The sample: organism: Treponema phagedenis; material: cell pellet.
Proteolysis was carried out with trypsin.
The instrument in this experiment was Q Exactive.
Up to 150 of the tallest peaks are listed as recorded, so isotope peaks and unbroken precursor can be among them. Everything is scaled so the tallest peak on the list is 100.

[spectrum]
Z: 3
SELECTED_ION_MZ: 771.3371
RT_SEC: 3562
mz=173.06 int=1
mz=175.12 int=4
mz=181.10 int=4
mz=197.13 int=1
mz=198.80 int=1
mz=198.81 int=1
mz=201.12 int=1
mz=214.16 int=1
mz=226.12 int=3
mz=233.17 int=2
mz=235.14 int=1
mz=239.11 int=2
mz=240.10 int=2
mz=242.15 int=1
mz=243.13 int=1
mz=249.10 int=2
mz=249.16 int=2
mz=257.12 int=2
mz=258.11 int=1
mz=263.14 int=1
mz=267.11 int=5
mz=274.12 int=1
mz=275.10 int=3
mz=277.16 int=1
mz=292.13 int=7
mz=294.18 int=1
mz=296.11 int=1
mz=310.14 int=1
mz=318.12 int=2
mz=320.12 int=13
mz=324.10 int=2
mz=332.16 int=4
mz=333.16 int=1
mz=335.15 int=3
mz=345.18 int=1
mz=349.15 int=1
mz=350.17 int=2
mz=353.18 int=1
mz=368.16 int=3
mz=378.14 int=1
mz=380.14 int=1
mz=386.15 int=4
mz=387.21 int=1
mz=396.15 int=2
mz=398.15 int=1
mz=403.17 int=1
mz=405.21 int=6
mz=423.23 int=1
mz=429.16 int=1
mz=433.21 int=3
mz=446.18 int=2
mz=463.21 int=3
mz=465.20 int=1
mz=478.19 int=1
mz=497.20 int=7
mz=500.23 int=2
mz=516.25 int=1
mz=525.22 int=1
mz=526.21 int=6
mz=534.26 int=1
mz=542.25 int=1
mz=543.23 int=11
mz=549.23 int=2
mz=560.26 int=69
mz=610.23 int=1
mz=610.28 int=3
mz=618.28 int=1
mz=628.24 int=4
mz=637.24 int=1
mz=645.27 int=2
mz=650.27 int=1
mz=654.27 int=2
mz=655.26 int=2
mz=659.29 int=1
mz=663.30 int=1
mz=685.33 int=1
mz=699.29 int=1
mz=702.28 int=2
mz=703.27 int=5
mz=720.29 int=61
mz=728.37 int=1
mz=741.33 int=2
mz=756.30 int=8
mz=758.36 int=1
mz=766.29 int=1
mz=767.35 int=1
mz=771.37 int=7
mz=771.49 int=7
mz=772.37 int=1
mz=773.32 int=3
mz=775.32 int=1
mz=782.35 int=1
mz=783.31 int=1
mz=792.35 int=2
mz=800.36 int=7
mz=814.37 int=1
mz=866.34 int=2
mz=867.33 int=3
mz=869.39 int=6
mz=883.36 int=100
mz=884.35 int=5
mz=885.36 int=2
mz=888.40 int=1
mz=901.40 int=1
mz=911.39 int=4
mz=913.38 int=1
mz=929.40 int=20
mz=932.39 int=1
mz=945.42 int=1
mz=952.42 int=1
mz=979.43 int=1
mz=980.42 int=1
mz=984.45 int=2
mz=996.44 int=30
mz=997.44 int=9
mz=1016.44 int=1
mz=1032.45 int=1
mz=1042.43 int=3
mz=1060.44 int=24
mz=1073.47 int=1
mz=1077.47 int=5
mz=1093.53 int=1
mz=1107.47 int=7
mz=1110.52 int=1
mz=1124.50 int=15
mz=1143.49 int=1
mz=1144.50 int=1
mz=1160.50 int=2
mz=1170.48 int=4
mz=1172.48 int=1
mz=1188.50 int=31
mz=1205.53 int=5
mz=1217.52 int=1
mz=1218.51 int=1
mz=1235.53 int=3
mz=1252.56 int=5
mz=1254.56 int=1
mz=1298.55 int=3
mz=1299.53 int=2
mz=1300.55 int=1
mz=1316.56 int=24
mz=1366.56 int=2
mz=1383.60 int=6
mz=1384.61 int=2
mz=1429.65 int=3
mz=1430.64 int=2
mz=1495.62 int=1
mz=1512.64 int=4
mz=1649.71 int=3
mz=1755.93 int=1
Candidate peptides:
#1 N(+0.98)GFITEHEMQQLYC(+57.02)PQC(+57.02)R | 0.99
Modifications: deamidation on N1, carbamidomethylation on C14 and carbamidomethylation on C17
Precursor error: +3.2 ppm
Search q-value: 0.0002
Protein: Methionine--tRNA ligase (metG, A0A0B7GWC0)
Location: 113-130
Order taken from the database: N1-G2
Ions assigned: 883.36: y6; 560.26: y4; 720.29: y5; 1188.50: b10; 996.44: y7; 1316.56: b11; 1060.44: b9; 929.40: b8; 1124.50: y8; 320.12: b3; 543.23: y4-NH3; 997.44: y7 13C; 497.20: internal TEHE; 292.13: a3; 1107.47: y8-NH3; 800.36: b7; 526.21: internal HEMQ; 1383.60: y10; 405.21: a4; 1252.56: y9; 703.27: y5-NH3; 267.11: internal EH; 884.35: y6 13C; 1170.48: b10-H2O; 1512.64: y11; 175.12: y1; 386.15: internal C(+57.02)PQ; 911.39: b8-H2O; 463.21: y3; 1298.55: b11-H2O; 335.15: y2; 1235.53: y9-NH3; 1649.71: y12; 1042.43: b9-H2O; 1429.65: b12; 433.21: b4; 368.16: internal TEH; 226.12: internal PQ; 318.12: y2-NH3; 1430.64: b12 13C; 324.10: internal YC(+57.02); 1160.50: a10; 1384.61: y10 13C; 249.10: internal EH-H2O; 866.34: y6-NH3; 885.36: y6 13C2; 446.18: y3-NH3; 239.11: internal EH-CO; 396.15: internal EHE; 1299.53: b11-NH3; 257.12: internal QQ; 249.16: internal LY-CO; 1366.56: y10-NH3; 516.25: b5-H2O; 1495.62: y11-NH3; 1300.55: b11-NH3 13C; 173.06: b2; 901.40: a8; 782.35: b7-H2O; 772.37: a7; 650.27: b11-NH3^2; 214.16: internal QL-CO; 378.14: internal EHE-H2O; 534.26: b5; 465.20: b8^2; 663.30: b6; 398.15: internal HEM; 242.15: internal QL; 1032.45: a9; 980.42: b16-H2O^2; 542.25: y4-H2O; 296.11: internal YC(+57.02)-CO; 380.14: internal HEM-H2O; 277.16: internal LY